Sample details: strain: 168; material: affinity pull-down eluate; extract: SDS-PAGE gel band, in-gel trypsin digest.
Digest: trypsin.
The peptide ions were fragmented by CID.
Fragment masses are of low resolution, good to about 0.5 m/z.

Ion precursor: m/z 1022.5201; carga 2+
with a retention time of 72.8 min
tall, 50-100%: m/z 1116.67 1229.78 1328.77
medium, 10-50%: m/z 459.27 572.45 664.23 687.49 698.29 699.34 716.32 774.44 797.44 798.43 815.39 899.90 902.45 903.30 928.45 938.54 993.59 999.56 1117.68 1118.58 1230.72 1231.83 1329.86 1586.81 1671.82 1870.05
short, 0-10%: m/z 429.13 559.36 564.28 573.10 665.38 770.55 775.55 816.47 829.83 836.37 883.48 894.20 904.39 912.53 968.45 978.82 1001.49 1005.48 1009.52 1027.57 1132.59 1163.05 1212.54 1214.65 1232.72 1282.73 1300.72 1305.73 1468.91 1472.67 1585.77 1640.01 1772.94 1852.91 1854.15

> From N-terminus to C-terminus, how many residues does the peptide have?
Its length is 19 residues.

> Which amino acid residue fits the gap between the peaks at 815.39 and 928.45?
The gap equals 113.06 and corresponds to leucine or isoleucine (L/I), which has a residue mass of 113.08.

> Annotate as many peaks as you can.
| m/z | ion |
|---|---|
| 459.27 | y4 |
| 572.45 | y5 |
| 687.49 | y6 |
| 774.44 | y7 |
| 902.45 | y8 |
| 1116.67 | y10 |
| 1229.78 | y11 |
| 1328.77 | y12 |
| 899.90 | y16^2 |
| 716.32 | b7 |
| 815.39 | b8 |
| 928.45 | b9 |
| 1027.57 | b10 |
| 1472.67 | b14 |
| 1585.77 | b15 |
| 1870.05 | b18 |
| 1212.54 | y11-17 |
| 698.29 | b7-18 |
| 797.44 | b8-18 |
| 798.43 | b8-17 |
| 1009.52 | b10-18 |
| 1640.01 | b16-17 |
| 1852.91 | b18-17 |
| 999.56 | y9-18 or a10 |
| 775.55 | y7 13C |
| 816.47 | b8 13C |
| 903.30 | y8 13C |
| 1117.68 | y10 13C |
| 1230.72 | y11 13C |
| 1329.86 | y12 13C |

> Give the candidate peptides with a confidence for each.
#1 SASQENVVIVDQSDIANVR	0.99

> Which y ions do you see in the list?
y4, y5, y6, y7, y8, y10, y11, y12 and y16.

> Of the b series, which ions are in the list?
b7, b8, b9, b10, b14, b15 and b18.